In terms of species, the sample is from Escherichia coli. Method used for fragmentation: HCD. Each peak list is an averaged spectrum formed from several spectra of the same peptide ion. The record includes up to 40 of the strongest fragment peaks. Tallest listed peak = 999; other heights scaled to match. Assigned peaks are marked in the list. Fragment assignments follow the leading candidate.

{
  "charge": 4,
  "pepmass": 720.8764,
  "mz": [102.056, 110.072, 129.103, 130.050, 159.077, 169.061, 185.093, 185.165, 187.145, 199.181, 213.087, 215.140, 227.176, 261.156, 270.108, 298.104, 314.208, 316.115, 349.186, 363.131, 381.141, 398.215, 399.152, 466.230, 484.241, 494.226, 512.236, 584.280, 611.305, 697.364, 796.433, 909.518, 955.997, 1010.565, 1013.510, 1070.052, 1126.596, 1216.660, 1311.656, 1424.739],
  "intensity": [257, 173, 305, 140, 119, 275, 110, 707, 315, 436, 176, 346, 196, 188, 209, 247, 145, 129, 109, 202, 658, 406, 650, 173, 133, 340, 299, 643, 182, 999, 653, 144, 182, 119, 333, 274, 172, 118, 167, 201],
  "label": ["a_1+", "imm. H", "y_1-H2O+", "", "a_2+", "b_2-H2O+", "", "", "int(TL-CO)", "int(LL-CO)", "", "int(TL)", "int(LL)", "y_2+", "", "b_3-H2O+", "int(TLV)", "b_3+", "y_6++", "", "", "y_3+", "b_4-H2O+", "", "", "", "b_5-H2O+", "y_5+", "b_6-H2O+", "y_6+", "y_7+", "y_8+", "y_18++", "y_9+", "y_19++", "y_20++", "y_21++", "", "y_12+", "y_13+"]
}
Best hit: EGETLVLLDGTEAKLDADTLVIADHNK
Confidence in the match: 99%
PTMs: none; Molecular formula: C124H206N32O46; Theoretical neutral mass: 2879.4764 Da; Bonds covered: 14 of 26